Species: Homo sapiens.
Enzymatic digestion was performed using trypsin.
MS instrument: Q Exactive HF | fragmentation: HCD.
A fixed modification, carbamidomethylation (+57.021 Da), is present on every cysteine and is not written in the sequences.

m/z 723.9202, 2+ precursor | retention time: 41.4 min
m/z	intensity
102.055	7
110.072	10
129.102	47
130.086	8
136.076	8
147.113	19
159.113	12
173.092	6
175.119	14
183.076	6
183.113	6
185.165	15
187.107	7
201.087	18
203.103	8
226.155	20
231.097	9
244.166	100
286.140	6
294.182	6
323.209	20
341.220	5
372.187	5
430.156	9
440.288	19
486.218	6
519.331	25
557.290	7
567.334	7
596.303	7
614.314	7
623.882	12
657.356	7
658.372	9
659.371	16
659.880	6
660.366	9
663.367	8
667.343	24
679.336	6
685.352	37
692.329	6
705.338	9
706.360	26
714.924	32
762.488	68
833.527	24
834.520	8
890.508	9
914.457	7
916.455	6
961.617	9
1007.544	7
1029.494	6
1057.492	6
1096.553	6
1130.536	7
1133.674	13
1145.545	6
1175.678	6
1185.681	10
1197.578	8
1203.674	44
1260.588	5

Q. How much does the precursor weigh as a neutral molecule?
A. Subtract 1.00728 from the m/z and multiply the result by 2: 1445.826 Da.

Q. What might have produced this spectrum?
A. EALGDKAPPKPVPK - very high

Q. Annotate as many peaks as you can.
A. y1 147.113; y2 244.166; y4 440.288; y7 762.488; y8 833.527; y9 961.617; y11 1133.674; y11++ 567.334; y12++ 623.882; b2 201.087; b5 486.218; b6 614.314; b7 685.352; b10 1007.544; b12 1203.674; y1-H2O 129.102; y1-NH3 130.086; y2-H2O 226.155; b2-H2O 183.076; b6-H2O 596.303; b7-H2O 667.343; a1 102.055; a2 173.092; a7 657.356; a12 1175.678; p-H2O++ 714.924; int(LGD) 286.140; int(PVP) 294.182; int(PPK) 323.209; int(GDKA) 372.187; int(PPKPV) 519.331